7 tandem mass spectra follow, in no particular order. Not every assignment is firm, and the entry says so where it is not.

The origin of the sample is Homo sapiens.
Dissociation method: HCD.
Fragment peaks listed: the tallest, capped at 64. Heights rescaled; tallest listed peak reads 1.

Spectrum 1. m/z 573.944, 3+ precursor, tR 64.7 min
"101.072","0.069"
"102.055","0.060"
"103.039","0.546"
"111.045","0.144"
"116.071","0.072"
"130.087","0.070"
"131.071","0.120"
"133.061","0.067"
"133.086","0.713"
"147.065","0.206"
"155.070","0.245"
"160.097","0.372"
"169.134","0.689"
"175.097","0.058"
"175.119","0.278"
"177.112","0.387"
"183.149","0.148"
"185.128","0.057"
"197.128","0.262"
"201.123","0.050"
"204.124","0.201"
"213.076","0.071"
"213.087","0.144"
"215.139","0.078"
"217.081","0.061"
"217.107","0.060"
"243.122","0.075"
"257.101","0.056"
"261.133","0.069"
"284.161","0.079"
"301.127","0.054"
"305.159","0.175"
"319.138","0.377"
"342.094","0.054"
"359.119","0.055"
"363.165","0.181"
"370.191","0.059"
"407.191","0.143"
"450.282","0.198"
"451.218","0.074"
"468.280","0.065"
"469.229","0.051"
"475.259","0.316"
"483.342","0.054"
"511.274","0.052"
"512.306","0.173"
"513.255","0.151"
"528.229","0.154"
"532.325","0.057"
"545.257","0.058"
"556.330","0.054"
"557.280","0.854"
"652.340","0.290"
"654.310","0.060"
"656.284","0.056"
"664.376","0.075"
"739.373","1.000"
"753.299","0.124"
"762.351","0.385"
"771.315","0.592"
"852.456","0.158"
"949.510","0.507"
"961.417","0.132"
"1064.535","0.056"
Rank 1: PVSEDQDPLSSDFKR, 99%
Interpreted peaks: [(175.119, "y_1"), (450.282, "y_3"), (652.340, "y_5"), (739.373, "y_6"), (370.191, "y_6(2+)"), (852.456, "y_7"), (949.510, "y_8"), (475.259, "y_8(2+)"), (1064.535, "y_9"), (654.310, "y_11(2+)"), (762.351, "y_13(2+)"), (197.128, "b_2"), (284.161, "b_3"), (528.229, "b_5"), (656.284, "b_6"), (771.315, "b_7"), (753.299, "b_7-H2O"), (169.134, "a_2"), (201.123, "internal LS"), (213.087, "internal DP"), (217.081, "internal SE"), (359.119, "internal DQD"), (101.072, "imm. Q"), (102.055, "imm. E")]

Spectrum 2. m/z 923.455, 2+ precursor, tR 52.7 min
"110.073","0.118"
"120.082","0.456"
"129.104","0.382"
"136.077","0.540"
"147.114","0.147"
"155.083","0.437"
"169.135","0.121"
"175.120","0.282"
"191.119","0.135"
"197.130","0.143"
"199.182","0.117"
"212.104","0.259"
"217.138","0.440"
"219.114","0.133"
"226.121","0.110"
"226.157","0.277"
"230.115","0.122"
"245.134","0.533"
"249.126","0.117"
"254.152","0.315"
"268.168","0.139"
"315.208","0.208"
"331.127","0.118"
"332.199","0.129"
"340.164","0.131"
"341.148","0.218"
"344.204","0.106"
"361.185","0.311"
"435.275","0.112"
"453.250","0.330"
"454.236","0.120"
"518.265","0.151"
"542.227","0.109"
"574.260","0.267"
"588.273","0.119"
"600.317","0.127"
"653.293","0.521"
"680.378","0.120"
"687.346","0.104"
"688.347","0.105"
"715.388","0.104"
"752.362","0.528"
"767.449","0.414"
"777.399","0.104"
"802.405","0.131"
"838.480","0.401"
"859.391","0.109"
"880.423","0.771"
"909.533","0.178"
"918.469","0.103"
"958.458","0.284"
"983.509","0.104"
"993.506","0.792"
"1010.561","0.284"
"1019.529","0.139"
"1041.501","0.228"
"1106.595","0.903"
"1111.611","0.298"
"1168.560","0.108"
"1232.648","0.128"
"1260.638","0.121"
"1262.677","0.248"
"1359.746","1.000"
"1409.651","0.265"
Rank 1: [+42.0106]-SDNQPGVLIQVYEGER, 99%
Interpreted peaks: [(175.120, "y_1"), (361.185, "y_3"), (653.293, "y_5"), (752.362, "y_6"), (880.423, "y_7"), (993.506, "y_8"), (1106.595, "y_9"), (1262.677, "y_11"), (1359.746, "y_12"), (680.378, "y_12(2+)"), (331.127, "a_3"), (254.152, "internal PGV"), (340.164, "internal NQP"), (136.077, "imm. Y")]

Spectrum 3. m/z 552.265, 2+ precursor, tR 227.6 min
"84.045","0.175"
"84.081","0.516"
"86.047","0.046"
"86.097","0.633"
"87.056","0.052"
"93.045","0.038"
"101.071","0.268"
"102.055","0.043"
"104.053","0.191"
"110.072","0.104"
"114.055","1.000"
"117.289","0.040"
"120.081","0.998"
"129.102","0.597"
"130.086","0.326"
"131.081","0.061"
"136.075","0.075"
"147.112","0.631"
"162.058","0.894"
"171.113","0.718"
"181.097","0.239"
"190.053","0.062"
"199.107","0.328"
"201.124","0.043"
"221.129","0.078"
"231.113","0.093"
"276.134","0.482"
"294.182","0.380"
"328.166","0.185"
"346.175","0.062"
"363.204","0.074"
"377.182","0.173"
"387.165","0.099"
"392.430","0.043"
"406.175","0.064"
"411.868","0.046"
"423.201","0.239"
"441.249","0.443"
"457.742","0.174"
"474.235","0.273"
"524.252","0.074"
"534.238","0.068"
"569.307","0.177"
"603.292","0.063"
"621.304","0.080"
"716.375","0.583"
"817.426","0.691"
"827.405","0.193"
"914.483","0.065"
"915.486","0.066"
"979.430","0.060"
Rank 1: [+42.0106]-M[+15.9949]PTFQFFK, 99%
Interpreted peaks: [(147.112, "y_1"), (294.182, "y_2"), (441.249, "y_3"), (569.307, "y_4"), (716.375, "y_5"), (817.426, "y_6"), (914.483, "y_7"), (457.742, "y_7(2+)"), (190.053, "b_1"), (129.102, "y_1-H2O"), (130.086, "y_1-NH3"), (162.058, "a_1"), (171.113, "internal PT-CO"), (181.097, "internal PT-H2O"), (199.107, "internal PT"), (276.134, "internal FQ"), (328.166, "internal PTF-H2O"), (346.175, "internal PTF"), (377.182, "internal TFQ"), (423.201, "internal FQF"), (474.235, "internal PTFQ"), (524.252, "internal TFQF"), (621.304, "internal PTFQF"), (84.045, "imm. Q-NH3"), (84.081, "imm. K-NH3"), (101.071, "imm. Q"), (104.053, "imm. M"), (120.081, "imm. F"), (915.486, "y_7 13C")]

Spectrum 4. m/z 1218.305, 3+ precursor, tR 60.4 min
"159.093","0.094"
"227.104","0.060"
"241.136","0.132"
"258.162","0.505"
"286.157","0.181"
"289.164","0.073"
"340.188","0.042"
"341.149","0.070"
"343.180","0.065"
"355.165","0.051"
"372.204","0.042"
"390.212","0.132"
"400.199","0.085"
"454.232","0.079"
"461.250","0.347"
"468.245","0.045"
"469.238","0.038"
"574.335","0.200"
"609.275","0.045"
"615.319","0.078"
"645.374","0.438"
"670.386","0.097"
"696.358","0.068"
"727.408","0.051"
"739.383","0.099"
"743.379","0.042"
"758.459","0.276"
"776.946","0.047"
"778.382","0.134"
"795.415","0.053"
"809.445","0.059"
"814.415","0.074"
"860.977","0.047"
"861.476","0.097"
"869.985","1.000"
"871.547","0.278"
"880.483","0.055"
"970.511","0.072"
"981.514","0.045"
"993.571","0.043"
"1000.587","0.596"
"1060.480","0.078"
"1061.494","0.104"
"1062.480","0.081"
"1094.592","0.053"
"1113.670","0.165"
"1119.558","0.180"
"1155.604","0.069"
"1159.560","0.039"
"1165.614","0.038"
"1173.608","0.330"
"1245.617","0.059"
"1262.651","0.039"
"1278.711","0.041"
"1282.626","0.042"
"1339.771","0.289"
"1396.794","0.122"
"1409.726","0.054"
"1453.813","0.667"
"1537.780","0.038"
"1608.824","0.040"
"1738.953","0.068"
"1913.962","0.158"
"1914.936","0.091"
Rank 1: DDEAN[+0.9840]HLLLQNNLPAVRWVGGPEIELIAIATGGR, 40%; else DDEANHLLLQNN[+0.9840]LPAVRWVGGPEIELIAIATGGR, 15%; else DDEANHLLLQ[+0.9840]NNLPAVRWVGGPEIELIAIATGGR, 15%; else DDEANHLLLQN[+0.9840]NLPAVRWVGGPEIELIAIATGGR, 10%
The fragments leave the site open.
Interpreted peaks, assuming the first: [(289.164, "y_3"), (390.212, "y_4"), (461.250, "y_5"), (574.335, "y_6"), (645.374, "y_7"), (758.459, "y_8"), (871.547, "y_9"), (1000.587, "y_10"), (1113.670, "y_11"), (1339.771, "y_13"), (670.386, "y_13(2+)"), (1396.794, "y_14"), (1453.813, "y_15"), (727.408, "y_15(2+)"), (776.946, "y_16(2+)"), (1738.953, "y_17"), (869.985, "y_17(2+)"), (372.204, "y_4-H2O"), (860.977, "y_17-H2O(2+)"), (861.476, "y_17-NH3(2+)"), (227.104, "internal PE"), (258.162, "internal WV-CO"), (286.157, "internal WV"), (340.188, "internal PEI"), (341.149, "internal GGPE"), (343.180, "internal WVG"), (400.199, "internal WVGG"), (159.093, "imm. W")]

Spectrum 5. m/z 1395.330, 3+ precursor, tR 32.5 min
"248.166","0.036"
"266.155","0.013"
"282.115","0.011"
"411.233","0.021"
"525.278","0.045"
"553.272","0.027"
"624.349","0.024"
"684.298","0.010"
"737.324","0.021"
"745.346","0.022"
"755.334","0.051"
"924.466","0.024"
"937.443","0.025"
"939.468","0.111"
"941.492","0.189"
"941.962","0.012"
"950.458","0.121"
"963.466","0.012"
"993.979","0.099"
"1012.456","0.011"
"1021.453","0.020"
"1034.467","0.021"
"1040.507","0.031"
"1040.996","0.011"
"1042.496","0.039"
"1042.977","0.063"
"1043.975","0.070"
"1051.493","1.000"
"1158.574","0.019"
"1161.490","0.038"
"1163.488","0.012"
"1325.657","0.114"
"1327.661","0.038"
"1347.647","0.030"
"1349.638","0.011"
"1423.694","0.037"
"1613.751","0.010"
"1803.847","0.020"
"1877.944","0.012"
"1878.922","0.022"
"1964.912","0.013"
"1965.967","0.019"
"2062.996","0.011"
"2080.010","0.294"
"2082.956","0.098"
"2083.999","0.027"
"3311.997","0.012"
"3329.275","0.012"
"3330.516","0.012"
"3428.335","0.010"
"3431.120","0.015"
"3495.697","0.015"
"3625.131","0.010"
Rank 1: [+42.0106]-RC[+57.0215]RAHSEPLALC[+57.0215]GETAPRDSPPASEAPASEPGYVNYTK, 60%
Interpreted peaks: [(1325.657, "y_12"), (939.468, "y_18(2+)"), (1964.912, "y_19"), (1613.751, "b_30-NH3(2+)")]

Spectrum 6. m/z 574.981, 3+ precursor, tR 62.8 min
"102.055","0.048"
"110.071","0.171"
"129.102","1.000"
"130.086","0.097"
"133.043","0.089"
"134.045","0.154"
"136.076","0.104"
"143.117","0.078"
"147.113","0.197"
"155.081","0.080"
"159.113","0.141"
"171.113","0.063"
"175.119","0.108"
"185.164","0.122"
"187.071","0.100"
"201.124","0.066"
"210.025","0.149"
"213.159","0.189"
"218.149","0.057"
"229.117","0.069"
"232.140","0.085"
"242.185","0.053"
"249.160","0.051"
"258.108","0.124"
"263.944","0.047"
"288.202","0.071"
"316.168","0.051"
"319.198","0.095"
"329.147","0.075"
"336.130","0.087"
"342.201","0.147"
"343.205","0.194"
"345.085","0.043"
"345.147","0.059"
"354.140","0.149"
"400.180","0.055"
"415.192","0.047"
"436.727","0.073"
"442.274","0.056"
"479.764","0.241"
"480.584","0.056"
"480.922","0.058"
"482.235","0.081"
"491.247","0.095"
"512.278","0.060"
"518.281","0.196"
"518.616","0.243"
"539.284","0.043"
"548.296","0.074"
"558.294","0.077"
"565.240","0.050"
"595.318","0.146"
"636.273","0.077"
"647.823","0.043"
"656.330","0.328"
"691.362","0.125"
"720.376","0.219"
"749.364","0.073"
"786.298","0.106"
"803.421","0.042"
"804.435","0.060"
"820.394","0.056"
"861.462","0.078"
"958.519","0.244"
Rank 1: [+42.0106]-KIKSEHPGLSIGDTAK, 90%
Interpreted peaks: [(147.113, "y_1"), (218.149, "y_2"), (319.198, "y_3"), (491.247, "y_5"), (691.362, "y_7"), (861.462, "y_9"), (958.519, "y_10"), (479.764, "y_10(2+)"), (548.296, "y_11(2+)"), (656.330, "y_13(2+)"), (720.376, "y_14(2+)"), (480.584, "y_14(3+)"), (518.281, "y_15(3+)"), (171.113, "b_1"), (129.102, "y_1-H2O"), (130.086, "y_1-NH3"), (201.124, "y_2-NH3"), (539.284, "y_11-H2O(2+)"), (647.823, "y_13-NH3(2+)"), (143.117, "a_1"), (336.130, "internal SEH-H2O"), (354.140, "internal SEH"), (482.235, "internal KSEH"), (102.055, "imm. E"), (110.071, "imm. H"), (480.922, "y_14(3+) 13C"), (518.616, "y_15(3+) 13C")]

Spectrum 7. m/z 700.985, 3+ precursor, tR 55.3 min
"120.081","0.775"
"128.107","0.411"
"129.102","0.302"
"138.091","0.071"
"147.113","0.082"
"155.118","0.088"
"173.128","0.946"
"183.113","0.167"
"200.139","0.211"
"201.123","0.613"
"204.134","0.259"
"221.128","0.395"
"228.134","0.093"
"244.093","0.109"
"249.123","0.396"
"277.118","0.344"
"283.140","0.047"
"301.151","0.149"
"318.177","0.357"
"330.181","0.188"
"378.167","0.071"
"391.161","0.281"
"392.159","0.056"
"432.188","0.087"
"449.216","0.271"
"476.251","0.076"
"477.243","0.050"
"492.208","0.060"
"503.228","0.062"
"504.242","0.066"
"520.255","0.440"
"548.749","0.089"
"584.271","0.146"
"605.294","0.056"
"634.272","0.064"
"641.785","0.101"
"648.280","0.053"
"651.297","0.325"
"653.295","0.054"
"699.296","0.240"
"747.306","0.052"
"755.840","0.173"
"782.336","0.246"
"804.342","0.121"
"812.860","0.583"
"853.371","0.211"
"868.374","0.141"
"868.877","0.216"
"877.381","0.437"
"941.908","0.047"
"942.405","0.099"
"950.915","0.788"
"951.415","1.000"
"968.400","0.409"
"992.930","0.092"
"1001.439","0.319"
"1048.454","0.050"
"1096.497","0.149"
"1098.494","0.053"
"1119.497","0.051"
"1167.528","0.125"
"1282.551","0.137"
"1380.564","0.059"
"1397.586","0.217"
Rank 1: VTFENIDDAKDAMMAMNGK, 99%
Interpreted peaks: [(147.113, "y_1"), (204.134, "y_2"), (318.177, "y_3"), (449.216, "y_4"), (520.255, "y_5"), (651.297, "y_6"), (782.336, "y_7"), (853.371, "y_8"), (968.400, "y_9"), (1096.497, "y_10"), (548.749, "y_10(2+)"), (1167.528, "y_11"), (584.271, "y_11(2+)"), (1282.551, "y_12"), (641.785, "y_12(2+)"), (1397.586, "y_13"), (699.296, "y_13(2+)"), (755.840, "y_14(2+)"), (812.860, "y_15(2+)"), (877.381, "y_16(2+)"), (950.915, "y_17(2+)"), (1001.439, "y_18(2+)"), (201.123, "b_2"), (129.102, "y_1-H2O"), (301.151, "y_3-NH3"), (432.188, "y_4-NH3"), (503.228, "y_5-NH3"), (634.272, "y_6-NH3"), (1380.564, "y_13-NH3"), (804.342, "y_15-NH3(2+)"), (868.374, "y_16-H2O(2+)"), (941.908, "y_17-H2O(2+)"), (942.405, "y_17-NH3(2+)"), (992.930, "y_18-NH3(2+)"), (183.113, "b_2-H2O"), (330.181, "b_3-H2O"), (173.128, "a_2"), (200.139, "internal AK"), (221.128, "internal TF-CO"), (228.134, "internal NI"), (244.093, "internal EN"), (249.123, "internal TF"), (277.118, "internal FE"), (378.167, "internal TFE"), (391.161, "internal FEN"), (492.208, "internal TFEN"), (504.242, "internal FENI"), (120.081, "imm. F"), (868.877, "y_16-H2O(2+) 13C"), (951.415, "y_17(2+) 13C")]